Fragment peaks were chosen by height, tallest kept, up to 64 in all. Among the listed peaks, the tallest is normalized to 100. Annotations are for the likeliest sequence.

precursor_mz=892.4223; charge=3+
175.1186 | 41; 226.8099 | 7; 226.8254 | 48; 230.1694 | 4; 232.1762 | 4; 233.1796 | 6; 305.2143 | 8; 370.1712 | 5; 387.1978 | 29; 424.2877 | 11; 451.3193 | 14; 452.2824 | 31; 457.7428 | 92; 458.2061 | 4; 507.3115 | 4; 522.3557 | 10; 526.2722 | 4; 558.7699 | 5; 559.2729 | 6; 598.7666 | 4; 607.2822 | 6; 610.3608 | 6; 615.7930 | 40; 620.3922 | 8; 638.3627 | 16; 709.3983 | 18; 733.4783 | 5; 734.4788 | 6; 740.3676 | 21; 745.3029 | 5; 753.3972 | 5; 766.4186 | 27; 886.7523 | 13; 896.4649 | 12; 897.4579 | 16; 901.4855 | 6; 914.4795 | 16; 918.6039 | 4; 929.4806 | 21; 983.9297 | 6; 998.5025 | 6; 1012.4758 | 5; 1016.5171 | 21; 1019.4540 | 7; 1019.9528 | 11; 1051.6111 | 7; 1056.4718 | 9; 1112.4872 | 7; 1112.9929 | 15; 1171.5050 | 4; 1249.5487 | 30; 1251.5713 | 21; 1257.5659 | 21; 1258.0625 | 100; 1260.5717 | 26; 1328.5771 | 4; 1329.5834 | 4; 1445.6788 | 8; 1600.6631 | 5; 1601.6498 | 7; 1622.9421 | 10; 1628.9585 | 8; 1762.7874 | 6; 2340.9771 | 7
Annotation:
m/z 175.1186: y1
m/z 387.1978: y3
m/z 914.4795: y9
m/z 457.7428: y9²⁺
m/z 558.7699: y11²⁺
m/z 615.7930: y12²⁺
m/z 983.9297: y18²⁺
m/z 1019.4540: y19²⁺
m/z 1112.4872: y20²⁺
m/z 452.2824: b1
m/z 638.3627: b2
m/z 709.3983: b3
m/z 766.4186: b4
m/z 929.4806: b5
m/z 1016.5171: b6
m/z 1445.6788: b9
m/z 370.1712: y3-NH3
m/z 526.2722: y4-NH3
m/z 753.3972: y7-NH3
m/z 896.4649: y9-H2O
m/z 897.4579: y9-NH3
m/z 1012.4758: y10-NH3
m/z 607.2822: y12-NH3²⁺
m/z 1328.5771: y13-NH3
m/z 998.5025: b6-H2O
m/z 424.2877: a1
m/z 610.3608: a2
m/z 901.4855: a5
m/z 886.7523: precursor-NH3³⁺
m/z 305.2143: whole tag
m/z 559.2729: y11²⁺ 13C
m/z 1019.9528: y19²⁺ 13C
m/z 1112.9929: y20²⁺ 13C
m/z 1329.5834: y13-NH3 13C
Candidate: [TMTpro]-FWAGYSWQDNSDGSGAVRPDR
Probability correct: 99%
Modified residues: a TMTpro tag on the N-terminus
Chemical formula: C112[13C]7H168N32[15N]2O37
Error: -1.3 ppm
Explained intensity: 56%
Backbone bonds with an ion: 11 of 20
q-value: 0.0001
Measured neutral mass: 2674.245 Da
Residues whose order the peaks leave open: W7-D9, S11-D12, G13-R18, P19-D20

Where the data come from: Digestion was done with trypsin. Measurements were performed with Orbitrap Fusion Lumos as the instrument.